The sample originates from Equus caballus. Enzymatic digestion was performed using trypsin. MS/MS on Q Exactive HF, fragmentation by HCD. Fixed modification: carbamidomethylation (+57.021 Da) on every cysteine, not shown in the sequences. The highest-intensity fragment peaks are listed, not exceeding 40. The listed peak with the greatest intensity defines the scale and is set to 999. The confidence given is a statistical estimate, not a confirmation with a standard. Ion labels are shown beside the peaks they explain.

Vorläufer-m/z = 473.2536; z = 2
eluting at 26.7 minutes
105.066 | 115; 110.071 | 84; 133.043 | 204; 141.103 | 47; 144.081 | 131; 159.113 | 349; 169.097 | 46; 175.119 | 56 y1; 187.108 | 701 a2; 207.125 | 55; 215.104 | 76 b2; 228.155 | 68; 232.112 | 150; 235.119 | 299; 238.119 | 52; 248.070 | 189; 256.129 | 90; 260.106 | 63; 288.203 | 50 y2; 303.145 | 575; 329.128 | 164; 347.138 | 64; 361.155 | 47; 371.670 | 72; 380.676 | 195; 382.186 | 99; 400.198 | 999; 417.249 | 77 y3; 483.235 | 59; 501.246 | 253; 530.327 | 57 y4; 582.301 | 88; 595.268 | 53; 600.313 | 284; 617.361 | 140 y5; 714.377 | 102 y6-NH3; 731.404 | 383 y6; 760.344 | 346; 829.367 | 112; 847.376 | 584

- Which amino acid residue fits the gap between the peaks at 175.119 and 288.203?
  The distance between the peaks is 113.084, which fits the residue mass of leucine or isoleucine (L/I), 113.084.

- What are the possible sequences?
  DVNSIELR
P(correct): 99%

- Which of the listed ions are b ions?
  b2.

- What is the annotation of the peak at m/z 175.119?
  It is y1 at m/z 175.119: the last residue (R), charge 1+.

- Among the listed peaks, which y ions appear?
  y1, y2, y3, y4, y5 and y6.

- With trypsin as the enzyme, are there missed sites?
  The peptide contains none.